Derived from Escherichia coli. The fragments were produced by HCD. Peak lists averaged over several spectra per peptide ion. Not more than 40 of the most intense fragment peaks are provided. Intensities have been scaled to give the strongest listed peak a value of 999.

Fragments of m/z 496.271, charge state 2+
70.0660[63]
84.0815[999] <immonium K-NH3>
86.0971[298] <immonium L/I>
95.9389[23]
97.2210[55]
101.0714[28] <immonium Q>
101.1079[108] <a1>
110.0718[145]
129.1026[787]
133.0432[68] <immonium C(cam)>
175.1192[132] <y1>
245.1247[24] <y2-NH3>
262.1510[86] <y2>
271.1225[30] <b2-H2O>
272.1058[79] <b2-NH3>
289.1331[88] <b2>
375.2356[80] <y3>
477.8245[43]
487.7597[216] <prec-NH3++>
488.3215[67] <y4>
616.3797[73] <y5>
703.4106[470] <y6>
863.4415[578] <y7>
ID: KC(+57.02)SQIISR
Confidence: firm
Modified residues: carbamidomethylation on C2
Monoisotopic mass: 990.5280 Da
Share of listed intensity explained: 75%
Backbone bonds with an ion: 7 of 7
Protein match: Threonine/serine transporter TdcC (tdcC, P0AAD8)
Residues the ladder does not order: none